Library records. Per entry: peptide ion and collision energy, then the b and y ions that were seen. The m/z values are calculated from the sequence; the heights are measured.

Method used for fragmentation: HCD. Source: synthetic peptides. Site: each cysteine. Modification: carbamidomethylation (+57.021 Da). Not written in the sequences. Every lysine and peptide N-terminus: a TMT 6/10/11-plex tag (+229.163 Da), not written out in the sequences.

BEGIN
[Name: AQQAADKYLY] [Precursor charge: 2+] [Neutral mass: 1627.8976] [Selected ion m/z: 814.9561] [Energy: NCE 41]
301.207, int 71 [b_1]
429.266, int 71 [b_2]
557.324, int 70 [b_3]
586.345, int 27 [b_7^2+]
628.362, int 51 [b_4]
667.877, int 17 [b_8^2+]
699.399, int 27 [b_5]
724.419, int 3 [b_9^2+]
814.426, int 100 [b_6]
930.513, int 11 [y_5]
1001.551, int 12 [y_6]
1072.588, int 10 [y_7]
1200.646, int 4 [y_8]
1328.705, int 3 [y_9]
END

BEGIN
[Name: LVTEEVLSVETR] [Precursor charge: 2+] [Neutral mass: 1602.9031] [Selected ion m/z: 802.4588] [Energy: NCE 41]
175.119, int 50 [y_1]
276.167, int 100 [y_2]
343.254, int 96 [b_1]
405.209, int 7 [y_3]
442.323, int 43 [b_2]
504.278, int 7 [y_4]
543.370, int 19 [b_3]
591.310, int 13 [y_5]
672.413, int 38 [b_4]
704.394, int 11 [y_6]
801.456, int 100 [b_5]
803.462, int 22 [y_7]
900.524, int 50 [b_6]
932.505, int 19 [y_8]
1013.608, int 14 [b_7]
1061.547, int 12 [y_9]
1100.640, int 10 [b_8]
1162.595, int 28 [y_10]
1261.663, int 28 [y_11]
1328.751, int 1 [b_10]
END

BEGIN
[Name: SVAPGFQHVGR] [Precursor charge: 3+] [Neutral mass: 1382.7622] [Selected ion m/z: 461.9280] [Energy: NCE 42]
175.119, int 24 [y_1]
232.140, int 30 [y_2]
234.638, int 15 [y_4^2+]
317.202, int 45 [b_1]
331.209, int 41 [y_3]
400.712, int 2 [y_7^2+]
416.271, int 80 [b_2]
449.238, int 3 [y_8^2+]
468.268, int 39 [y_4]
487.308, int 100 [b_3]
584.361, int 5 [b_4]
596.326, int 11 [y_5]
641.382, int 37 [b_5]
743.395, int 4 [y_6]
788.450, int 4 [b_6]
800.416, int 8 [y_7]
897.469, int 4 [y_8]
916.509, int 1 [b_7]
END

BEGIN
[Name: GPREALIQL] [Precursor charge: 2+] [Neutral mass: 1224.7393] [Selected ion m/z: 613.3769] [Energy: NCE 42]
132.102, int 20 [y_1]
260.160, int 16 [y_2]
287.192, int 14 [b_1]
335.198, int 30 [b_4^2+]
370.716, int 66 [b_5^2+]
373.245, int 2 [y_3]
427.258, int 100 [b_6^2+]
483.800, int 54 [b_7^2+]
540.346, int 4 [b_3]
547.830, int 42 [b_8^2+]
669.388, int 8 [b_4]
740.425, int 18 [b_5]
853.509, int 53 [b_6]
966.593, int 18 [b_7]
1094.652, int 2 [b_8]
END

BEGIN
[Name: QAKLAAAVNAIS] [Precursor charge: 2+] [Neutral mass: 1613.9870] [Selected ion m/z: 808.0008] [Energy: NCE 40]
219.134, int 2 [y_2]
358.229, int 9 [b_1]
429.266, int 4 [b_2]
521.345, int 81 [b_6^2+]
556.863, int 100 [b_7^2+]
606.397, int 35 [b_8^2+]
629.390, int 2 [y_11^2+]
663.419, int 67 [b_9^2+]
698.937, int 10 [b_10^2+]
786.524, int 6 [b_3]
899.608, int 4 [b_4]
970.645, int 5 [b_5]
1041.682, int 6 [b_6]
1112.719, int 5 [b_7]
1211.788, int 1 [b_8]
1325.831, int 1 [b_9]
END

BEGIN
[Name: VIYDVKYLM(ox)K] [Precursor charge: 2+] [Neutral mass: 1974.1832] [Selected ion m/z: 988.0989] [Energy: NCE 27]
329.239, int 52 [b_1]
376.276, int 33 [y_1]
442.323, int 55 [b_2]
523.311, int 21 [y_2]
578.862, int 8 [y_5^2+]
588.873, int 5 [b_6^2+]
605.386, int 25 [b_3]
628.396, int 100 [y_6^2+]
636.395, int 14 [y_3]
685.910, int 9 [y_7^2+]
720.413, int 79 [b_4]
726.947, int 11 [b_8^2+]
767.441, int 12 [y_8^2+]
799.459, int 24 [y_4]
800.465, int 22 [b_9^2+]
819.481, int 11 [b_5]
823.983, int 36 [y_9^2+]
1156.716, int 18 [y_5]
1176.739, int 22 [b_6]
1255.785, int 35 [y_6]
1339.803, int 10 [b_7]
1370.812, int 8 [y_7]
1452.887, int 9 [b_8]
1533.875, int 16 [y_8]
1646.959, int 13 [y_9]
END

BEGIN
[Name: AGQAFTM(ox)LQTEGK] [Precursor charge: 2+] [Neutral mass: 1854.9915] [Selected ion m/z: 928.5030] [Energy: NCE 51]
301.207, int 52 [b_1]
358.229, int 59 [b_2]
376.276, int 13 [y_1]
433.297, int 27 [y_2]
486.287, int 100 [b_3]
557.324, int 48 [b_4]
562.340, int 13 [y_3]
663.387, int 8 [y_4]
704.393, int 21 [b_5]
791.446, int 2 [y_5]
805.441, int 9 [b_6]
END

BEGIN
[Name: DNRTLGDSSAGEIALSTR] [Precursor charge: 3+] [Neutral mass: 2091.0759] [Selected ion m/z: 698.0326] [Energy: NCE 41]
175.119, int 51 [y_1]
276.167, int 8 [y_2]
308.174, int 12 [b_3^2+]
345.197, int 46 [b_1]
363.199, int 19 [y_3]
459.256, int 6 [y_9^2+]
476.283, int 21 [y_4]
501.264, int 75 [b_7^2+]
544.780, int 5 [b_8^2+]
547.320, int 35 [y_5]
588.296, int 13 [b_9^2+]
623.815, int 15 [b_10^2+]
652.326, int 35 [b_11^2+]
660.404, int 26 [y_6]
716.847, int 100 [b_12^2+]
773.389, int 20 [b_13^2+]
789.446, int 8 [y_7]
808.908, int 16 [b_14^2+]
829.473, int 4 [b_5]
846.468, int 26 [y_8]
865.450, int 6 [b_15^2+]
874.450, int 26 [y_17^2+]
917.505, int 13 [y_9]
1004.537, int 8 [y_10]
1091.569, int 29 [y_11]
1206.596, int 8 [y_12]
1263.618, int 6 [y_13]
END

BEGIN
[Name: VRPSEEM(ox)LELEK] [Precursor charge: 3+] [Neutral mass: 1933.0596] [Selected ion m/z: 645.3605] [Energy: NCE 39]
243.174, int 5 [b_2^2+]
376.276, int 78 [y_1]
399.737, int 23 [b_5^2+]
464.258, int 82 [b_6^2+]
485.340, int 11 [b_2]
505.318, int 100 [y_2]
537.776, int 38 [b_7^2+]
594.318, int 13 [b_8^2+]
618.402, int 100 [y_3]
658.840, int 24 [b_9^2+]
747.445, int 59 [y_4]
798.467, int 6 [b_5]
860.529, int 21 [y_5]
927.510, int 22 [b_6]
1074.545, int 8 [b_7]
END

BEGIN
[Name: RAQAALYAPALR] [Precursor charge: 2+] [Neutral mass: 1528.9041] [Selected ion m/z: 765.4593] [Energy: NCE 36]
175.119, int 100 [y_1]
288.203, int 4 [y_2]
386.271, int 24 [b_1]
420.766, int 16 [b_6^2+]
456.293, int 18 [y_4]
457.308, int 4 [b_2]
502.298, int 33 [b_7^2+]
527.330, int 11 [y_5]
537.817, int 47 [b_8^2+]
585.367, int 7 [b_3]
586.343, int 11 [b_9^2+]
621.861, int 24 [b_10^2+]
678.404, int 17 [b_11^2+]
690.393, int 9 [y_6]
727.441, int 5 [b_5]
803.477, int 8 [y_7]
840.525, int 15 [b_6]
874.515, int 9 [y_8]
945.552, int 15 [y_9]
1003.589, int 21 [b_7]
1073.610, int 17 [y_10]
1074.626, int 50 [b_8]
1144.647, int 54 [y_11]
1355.800, int 34 [b_11]
END